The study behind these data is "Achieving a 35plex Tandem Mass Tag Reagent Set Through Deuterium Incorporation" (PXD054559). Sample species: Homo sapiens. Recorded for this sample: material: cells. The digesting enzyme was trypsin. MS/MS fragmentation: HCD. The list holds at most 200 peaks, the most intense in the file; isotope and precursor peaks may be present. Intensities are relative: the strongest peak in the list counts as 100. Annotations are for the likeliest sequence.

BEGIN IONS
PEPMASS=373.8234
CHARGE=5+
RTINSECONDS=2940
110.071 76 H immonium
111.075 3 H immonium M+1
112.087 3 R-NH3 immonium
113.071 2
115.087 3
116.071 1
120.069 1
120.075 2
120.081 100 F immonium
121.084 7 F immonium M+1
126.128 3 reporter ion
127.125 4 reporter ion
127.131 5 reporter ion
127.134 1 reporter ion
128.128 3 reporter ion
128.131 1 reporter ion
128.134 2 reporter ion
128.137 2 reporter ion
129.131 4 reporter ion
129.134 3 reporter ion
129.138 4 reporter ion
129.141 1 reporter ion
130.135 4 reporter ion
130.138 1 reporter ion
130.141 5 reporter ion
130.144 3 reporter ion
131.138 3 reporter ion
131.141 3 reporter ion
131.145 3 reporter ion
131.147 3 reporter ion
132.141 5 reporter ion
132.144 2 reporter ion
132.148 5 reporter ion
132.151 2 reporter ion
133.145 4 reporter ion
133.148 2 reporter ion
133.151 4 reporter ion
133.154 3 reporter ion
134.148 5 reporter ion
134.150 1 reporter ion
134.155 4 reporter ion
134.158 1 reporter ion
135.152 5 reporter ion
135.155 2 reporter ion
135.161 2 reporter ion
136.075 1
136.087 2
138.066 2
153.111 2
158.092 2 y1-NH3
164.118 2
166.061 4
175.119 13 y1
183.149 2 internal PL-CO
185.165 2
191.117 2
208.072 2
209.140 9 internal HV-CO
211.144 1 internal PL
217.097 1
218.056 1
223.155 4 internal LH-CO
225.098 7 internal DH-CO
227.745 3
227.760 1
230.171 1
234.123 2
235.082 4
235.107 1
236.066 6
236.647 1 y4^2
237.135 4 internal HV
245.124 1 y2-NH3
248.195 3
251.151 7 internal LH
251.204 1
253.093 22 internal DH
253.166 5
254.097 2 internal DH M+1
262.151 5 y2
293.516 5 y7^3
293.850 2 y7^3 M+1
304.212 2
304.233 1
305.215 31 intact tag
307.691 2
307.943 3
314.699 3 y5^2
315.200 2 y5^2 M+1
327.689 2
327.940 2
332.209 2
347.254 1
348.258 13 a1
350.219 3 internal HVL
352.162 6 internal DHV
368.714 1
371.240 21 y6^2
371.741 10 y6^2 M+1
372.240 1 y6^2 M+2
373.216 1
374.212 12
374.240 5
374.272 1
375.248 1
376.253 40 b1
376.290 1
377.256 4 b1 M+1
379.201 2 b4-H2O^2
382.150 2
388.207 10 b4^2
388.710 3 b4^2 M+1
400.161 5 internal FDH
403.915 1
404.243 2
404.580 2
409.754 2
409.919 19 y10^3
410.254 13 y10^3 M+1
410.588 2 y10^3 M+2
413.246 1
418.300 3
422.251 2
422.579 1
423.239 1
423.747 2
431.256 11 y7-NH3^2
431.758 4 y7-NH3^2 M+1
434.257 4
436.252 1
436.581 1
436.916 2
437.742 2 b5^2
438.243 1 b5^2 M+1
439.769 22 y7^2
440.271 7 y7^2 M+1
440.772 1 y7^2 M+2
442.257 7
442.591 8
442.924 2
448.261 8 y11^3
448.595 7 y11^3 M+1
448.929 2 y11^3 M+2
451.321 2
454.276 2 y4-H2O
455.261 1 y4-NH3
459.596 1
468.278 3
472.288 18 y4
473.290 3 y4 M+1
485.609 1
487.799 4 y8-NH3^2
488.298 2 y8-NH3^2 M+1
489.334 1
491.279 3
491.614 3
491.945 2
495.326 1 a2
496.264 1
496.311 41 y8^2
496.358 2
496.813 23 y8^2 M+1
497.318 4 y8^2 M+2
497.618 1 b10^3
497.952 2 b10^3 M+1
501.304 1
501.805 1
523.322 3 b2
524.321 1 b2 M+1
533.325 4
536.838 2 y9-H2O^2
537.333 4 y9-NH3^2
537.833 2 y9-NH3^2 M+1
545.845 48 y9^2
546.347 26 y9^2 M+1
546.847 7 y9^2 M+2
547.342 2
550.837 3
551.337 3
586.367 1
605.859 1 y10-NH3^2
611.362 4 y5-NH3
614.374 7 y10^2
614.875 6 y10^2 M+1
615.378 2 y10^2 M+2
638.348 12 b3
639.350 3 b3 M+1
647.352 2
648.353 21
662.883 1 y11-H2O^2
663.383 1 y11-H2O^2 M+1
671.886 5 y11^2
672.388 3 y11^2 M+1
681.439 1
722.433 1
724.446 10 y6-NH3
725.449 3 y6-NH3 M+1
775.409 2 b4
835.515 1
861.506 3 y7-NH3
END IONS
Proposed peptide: (+304.21)-AFDHVLHLRPLSR - 99%
Modified residues: a TMTpro tag on the N-terminus; Elemental formula: C79[13C]7H138N24[15N]2O20; Calculated mass: 1864.0756 Da; Share of listed intensity explained: 82%; Cleavages seen: 12 of 12; From protein: Nucleolar protein 6 (NOL6, Q9H6R4)